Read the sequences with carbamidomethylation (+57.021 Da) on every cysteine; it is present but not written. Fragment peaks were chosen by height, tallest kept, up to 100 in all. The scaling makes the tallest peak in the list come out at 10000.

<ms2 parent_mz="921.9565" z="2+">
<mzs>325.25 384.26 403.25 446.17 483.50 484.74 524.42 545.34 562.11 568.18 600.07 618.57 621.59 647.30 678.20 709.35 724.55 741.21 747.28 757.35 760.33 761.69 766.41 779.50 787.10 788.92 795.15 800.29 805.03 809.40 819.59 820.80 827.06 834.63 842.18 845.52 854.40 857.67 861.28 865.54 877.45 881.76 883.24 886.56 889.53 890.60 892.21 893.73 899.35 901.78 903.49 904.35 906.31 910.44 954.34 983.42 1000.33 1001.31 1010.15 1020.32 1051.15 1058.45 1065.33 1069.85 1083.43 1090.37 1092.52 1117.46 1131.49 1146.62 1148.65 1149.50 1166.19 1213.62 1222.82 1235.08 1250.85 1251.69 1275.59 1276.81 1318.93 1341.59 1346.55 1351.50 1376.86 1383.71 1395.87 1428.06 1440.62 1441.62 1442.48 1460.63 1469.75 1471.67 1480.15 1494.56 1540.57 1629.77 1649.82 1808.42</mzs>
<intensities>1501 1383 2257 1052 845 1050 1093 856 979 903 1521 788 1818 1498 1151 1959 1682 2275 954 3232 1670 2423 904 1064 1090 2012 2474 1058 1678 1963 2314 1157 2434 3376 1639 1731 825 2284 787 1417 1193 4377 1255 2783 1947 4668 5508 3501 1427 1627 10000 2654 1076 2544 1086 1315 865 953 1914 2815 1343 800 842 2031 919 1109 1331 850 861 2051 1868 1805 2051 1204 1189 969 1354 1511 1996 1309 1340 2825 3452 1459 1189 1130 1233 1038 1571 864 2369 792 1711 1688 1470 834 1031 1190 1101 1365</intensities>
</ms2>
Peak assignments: y11 = 1346.55 | b12 = 1341.59 | y3 = 403.25 | y9 = 1146.62 | y10 = 1275.59 | y7 = 889.53 | y6 = 760.33 | b13 = 1440.62 | b4 = 384.26 | y14 = 1629.77 | y13²⁺ = 787.10 | b9 = 954.34 | b10 = 1083.43 | b6 = 568.18 | b13 iso1 = 1441.62
Peptide call: NVGLIAEQEEEEVDIR
Estimated probability: 0.90
Could also be: -
Modified residues: none
Chemical formula: C77H127N21O31
Precursor mass error: -1.2 ppm
Bonds covered: 10 of 15
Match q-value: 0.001
Order not fixed by the main ion series: N1-V2, Q8-E9, D14-R16

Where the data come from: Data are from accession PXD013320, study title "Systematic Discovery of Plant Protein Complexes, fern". The specimen is from Ceratopteris richardii. Sample details: run type: fraction series; material: frond extract; extract: native extract, size exclusion chromatography. Enzyme used for proteolysis: trypsin. The mass spectrometer was Orbitrap Fusion. Fragments were measured at unit resolution, so match them within 0.5 m/z.